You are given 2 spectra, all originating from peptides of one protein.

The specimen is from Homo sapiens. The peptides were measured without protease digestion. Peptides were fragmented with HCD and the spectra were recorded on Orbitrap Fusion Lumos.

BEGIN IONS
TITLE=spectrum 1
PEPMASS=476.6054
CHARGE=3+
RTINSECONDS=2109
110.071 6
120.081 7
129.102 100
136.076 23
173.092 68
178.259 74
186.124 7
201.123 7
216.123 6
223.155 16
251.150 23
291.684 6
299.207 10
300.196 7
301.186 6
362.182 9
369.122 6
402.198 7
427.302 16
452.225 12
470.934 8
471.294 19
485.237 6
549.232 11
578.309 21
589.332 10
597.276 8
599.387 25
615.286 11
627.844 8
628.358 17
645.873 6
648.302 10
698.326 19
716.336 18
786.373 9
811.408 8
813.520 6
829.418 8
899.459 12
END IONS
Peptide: HLNSYTIKGLKPG
Posterior probability: 99%
Assignments: 110.071 = immonium H, 136.076 = immonium Y, 173.092 = y2, 223.155 = a2, 251.150 = b2, 291.684 = y6-NH3 2+, 299.207 = internal IKG, 300.196 = y6 2+, 301.186 = y3, 427.302 = internal KGLK, 452.225 = b4, 471.294 = y5, 589.332 = y11 2+, 597.276 = b5-H2O, 599.387 = y6, 615.286 = b5, 628.358 = b11 2+, 645.873 = y12 2+, 698.326 = b6-H2O, 716.336 = b6, 811.408 = b7-H2O, 813.520 = y8, 829.418 = b7
Another precursor seems to contribute: KGSEM[Oxidation]VVAGKLQDRGPDV, charge 4, m/z 476.25; its peaks: 186.124 = b2, 402.198 = b4, 549.232 = b5, 648.302 = b6, 786.373 = y7, 899.459 = y8

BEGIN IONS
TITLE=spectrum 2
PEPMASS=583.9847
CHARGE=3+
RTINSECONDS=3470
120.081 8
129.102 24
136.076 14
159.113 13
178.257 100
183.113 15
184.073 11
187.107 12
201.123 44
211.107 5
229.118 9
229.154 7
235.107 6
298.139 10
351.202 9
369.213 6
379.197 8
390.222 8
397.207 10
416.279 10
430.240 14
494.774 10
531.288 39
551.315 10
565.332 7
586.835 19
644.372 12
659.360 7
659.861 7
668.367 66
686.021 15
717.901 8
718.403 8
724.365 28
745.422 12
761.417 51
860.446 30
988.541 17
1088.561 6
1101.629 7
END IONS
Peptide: EVSVYALKDTLTSRPA
Posterior probability: 99%
Assignments: 136.076 = immonium Y, 187.107 = y2, 201.123 = a2, 211.107 = b2-H2O, 229.118 = b2, 235.107 = internal YA, 298.139 = b3-H2O, 397.207 = b4-H2O, 430.240 = y4, 494.774 = y9 2+, 531.288 = y5, 551.315 = y10 2+, 586.835 = y11 2+, 644.372 = y6, 659.360 = y12-H2O 2+, 659.861 = y12-H2O 2+ M+1, 668.367 = y12 2+, 717.901 = y13 2+, 718.403 = y13 2+ M+1, 745.422 = y7, 761.417 = y14 2+, 860.446 = y8, 988.541 = y9, 1088.561 = b10-H2O, 1101.629 = y10

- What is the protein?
  Fibronectin (FN1, P02751).